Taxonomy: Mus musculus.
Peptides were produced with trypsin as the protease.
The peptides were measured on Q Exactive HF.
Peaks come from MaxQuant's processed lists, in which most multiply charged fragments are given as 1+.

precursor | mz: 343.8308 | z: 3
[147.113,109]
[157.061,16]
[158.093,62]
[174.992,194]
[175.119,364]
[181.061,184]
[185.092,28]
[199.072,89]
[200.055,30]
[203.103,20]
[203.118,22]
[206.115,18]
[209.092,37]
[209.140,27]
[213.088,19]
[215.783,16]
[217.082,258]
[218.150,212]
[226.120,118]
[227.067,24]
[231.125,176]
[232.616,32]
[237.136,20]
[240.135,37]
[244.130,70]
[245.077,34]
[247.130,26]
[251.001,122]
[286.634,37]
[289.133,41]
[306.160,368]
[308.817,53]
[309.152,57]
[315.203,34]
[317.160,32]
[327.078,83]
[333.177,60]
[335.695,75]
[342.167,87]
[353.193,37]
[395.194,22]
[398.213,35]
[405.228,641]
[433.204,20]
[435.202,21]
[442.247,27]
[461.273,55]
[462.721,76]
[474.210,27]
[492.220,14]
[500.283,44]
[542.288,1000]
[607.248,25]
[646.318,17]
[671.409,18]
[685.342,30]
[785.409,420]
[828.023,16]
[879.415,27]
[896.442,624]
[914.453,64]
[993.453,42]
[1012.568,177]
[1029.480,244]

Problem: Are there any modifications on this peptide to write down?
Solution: No, there is none to report.

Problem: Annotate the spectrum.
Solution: 175.119 [y1], 306.160 [y2], 405.228 [y3], 203.118 [y3^2], 542.288 [y4], 335.695 [y5^2], 785.409 [y6], 914.453 [y7], 245.077 [b2], 158.093 [y1-NH3], 289.133 [y2-NH3], 896.442 [y7-H2O], 227.067 [b2-H2O], 607.248 [b5-H2O], 217.082 [a2], 1029.480 [prec], 209.140 [int. HV-CO], 237.136 [int. HV], 244.130 [int. DK]

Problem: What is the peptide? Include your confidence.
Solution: DEDKHVMR
Est. probability: 99%
Close rivals: nothing close

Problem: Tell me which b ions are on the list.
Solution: b2.

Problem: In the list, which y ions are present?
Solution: y1, y2, y3, y4, y5, y6 and y7.

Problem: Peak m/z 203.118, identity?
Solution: The peak at m/z 203.118 is the ion y3^2, which here means the last 3 residues (VMR), charge 2+.